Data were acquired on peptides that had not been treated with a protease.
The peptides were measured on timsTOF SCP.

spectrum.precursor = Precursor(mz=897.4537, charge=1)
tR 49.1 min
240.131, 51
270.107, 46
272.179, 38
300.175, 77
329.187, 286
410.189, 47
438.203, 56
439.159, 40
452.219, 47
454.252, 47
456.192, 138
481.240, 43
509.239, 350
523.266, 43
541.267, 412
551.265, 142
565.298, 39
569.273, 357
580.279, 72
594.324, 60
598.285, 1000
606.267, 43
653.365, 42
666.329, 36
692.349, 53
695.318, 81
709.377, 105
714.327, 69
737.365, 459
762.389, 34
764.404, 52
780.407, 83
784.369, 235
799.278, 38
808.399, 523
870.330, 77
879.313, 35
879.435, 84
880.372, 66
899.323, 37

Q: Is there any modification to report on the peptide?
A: No, nothing to report.

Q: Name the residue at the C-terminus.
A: That is alanine (A).

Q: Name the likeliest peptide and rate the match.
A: LWGPDPAAA
Probability correct: 99%

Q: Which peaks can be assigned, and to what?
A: y4+ at 329.187; y6+ at 541.267; y7+ at 598.285; y8+ at 784.369; b2+ at 300.175; b4+ at 454.252; b5+ at 569.273; b6+ at 666.329; b7+ at 737.365; b8+ at 808.399; y6-H2O+ at 523.266; y7-H2O+ at 580.279; b5-H2O+ at 551.265; a2+ at 272.179; a7+ at 709.377; a8+ at 780.407; parent-H2O+ at 879.435; internal GPD at 270.107; internal PDPAA at 452.219; internal WGPD at 456.192